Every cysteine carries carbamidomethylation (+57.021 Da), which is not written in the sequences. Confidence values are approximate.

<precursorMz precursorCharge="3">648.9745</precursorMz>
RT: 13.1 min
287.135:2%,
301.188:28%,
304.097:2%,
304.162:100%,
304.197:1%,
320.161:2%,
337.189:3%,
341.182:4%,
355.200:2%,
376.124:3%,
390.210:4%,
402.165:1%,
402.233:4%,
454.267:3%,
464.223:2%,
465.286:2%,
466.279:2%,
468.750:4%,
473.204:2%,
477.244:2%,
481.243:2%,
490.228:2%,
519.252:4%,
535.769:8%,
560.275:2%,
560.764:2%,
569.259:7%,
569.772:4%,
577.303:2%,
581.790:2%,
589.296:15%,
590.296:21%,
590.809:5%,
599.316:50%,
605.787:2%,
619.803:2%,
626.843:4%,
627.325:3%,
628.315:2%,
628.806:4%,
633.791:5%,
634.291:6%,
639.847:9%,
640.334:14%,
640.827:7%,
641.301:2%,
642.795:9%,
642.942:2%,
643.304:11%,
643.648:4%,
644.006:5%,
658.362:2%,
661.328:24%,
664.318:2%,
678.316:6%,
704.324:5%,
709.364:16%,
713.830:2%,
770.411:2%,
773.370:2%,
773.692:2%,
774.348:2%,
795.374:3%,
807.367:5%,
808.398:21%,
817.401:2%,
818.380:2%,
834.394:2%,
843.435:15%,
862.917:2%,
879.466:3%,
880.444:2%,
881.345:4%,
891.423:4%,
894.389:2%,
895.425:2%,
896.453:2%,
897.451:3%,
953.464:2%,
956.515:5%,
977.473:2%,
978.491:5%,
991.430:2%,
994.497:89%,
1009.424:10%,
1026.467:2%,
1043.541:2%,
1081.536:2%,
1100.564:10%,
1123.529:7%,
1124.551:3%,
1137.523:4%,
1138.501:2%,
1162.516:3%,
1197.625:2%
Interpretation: YGVSREDSDKFAAESQR (0.99)
Mass error: +2.2 ppm
Share of listed intensity explained: 24%
Protein match: acetyl-CoA C-acyltransferase (MXAN_5135, Q1D234)
Protein positions: 169-185
Taxon: Myxococcus xanthus
Neutral mass: 1943.902 Da
Residues whose order the peaks leave open: S4-D7, S15-R17
Identified fragments: 390.210 (y_3), 519.252 (y_4), 590.296 (y_5), 661.328 (y_6), 808.398 (y_7), 468.750 (y_8^2+), 569.772 (y_10^2+), 862.917 (y_15^2+), 891.423 (y_16^2+), 320.161 (b_3), 807.367 (b_7), 894.389 (b_8), 1009.424 (b_9), 1137.523 (b_10), 569.259 (b_10^2+), 642.795 (b_11^2+), 678.316 (b_12^2+), 713.830 (b_13^2+), 287.135 (y_5-NH3^2+), 560.764 (y_10-H2O^2+), 633.791 (b_11-H2O^2+), 634.291 (b_11-NH3^2+), 643.304 (p-NH3^3+)

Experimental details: Species of origin: Myxococcus xanthus DK 1622. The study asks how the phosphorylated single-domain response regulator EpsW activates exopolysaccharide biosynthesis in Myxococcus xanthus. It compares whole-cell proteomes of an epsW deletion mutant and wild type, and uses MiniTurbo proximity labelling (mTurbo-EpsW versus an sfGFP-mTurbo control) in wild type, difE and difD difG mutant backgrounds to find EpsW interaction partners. Conditions of this sample: strain: DK1622 background; material: cells. The peptides result from digestion with trypsin. The peptide ions were fragmented by HCD; the mass spectrometer was Orbitrap Exploris 480.